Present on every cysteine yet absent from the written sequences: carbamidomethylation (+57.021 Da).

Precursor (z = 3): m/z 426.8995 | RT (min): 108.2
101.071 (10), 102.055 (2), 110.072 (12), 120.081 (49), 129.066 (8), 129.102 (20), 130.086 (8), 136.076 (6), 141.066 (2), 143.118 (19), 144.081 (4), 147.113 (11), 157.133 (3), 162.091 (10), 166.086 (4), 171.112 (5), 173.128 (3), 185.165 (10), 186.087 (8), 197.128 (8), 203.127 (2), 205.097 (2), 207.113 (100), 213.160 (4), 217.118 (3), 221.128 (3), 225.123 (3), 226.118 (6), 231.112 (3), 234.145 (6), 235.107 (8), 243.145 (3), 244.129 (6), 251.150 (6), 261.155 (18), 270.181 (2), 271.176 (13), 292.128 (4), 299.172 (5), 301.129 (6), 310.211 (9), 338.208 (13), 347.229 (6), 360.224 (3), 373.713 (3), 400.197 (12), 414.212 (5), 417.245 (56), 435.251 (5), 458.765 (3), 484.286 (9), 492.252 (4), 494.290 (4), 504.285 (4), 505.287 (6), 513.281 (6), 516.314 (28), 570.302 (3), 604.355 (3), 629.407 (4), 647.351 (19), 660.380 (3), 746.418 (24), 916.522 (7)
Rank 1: SFGAGIVYHLSK
Confidence: almost certain
Next best: n/a
Modified residues: none
Elemental formula: C60H91N15O16
Explained intensity: 63%
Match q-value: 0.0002
Protein: Excitatory amino acid transporter 2 (SLC1A2, P43004)
Protein's organism: Homo sapiens
Neutral mass: 1277.677 Da
Specificity: one end was not made by the enzyme
Fragment ions: 101.071 is internal GA-CO, 110.072 is immonium H, 120.081 is immonium F, 129.066 is internal GA, 129.102 is y1-H2O, 130.086 is y1-NH3, 136.076 is immonium Y, 143.118 is internal GI-CO, 147.113 is y1, 171.112 is internal GI, 185.165 is internal IV-CO, 186.087 is internal GAG, 205.097 is internal FG, 207.113 is a2, 213.160 is internal IV, 217.118 is y2-NH3, 234.145 is y2, 235.107 is b2, 251.150 is internal HL, 270.181 is internal GIV, 292.128 is b3, 299.172 is internal GAGI, 301.129 is internal YH, 347.229 is y3, 373.713 is y6 2+, 400.197 is internal VYH, 414.212 is internal YHL, 458.765 is y8 2+, 484.286 is y4, 513.281 is internal IVYH, 647.351 is y5, 746.418 is y6, 916.522 is y8

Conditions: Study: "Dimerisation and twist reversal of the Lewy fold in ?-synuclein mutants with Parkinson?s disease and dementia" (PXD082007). The sample derives from Homo sapiens. The sample: material: brain; extract: sarkosyl-insoluble fraction; method: label-free LC-MS/MS, Q Exactive Plus. Proteins were subjected to digestion with trypsin. Fragmentation by HCD.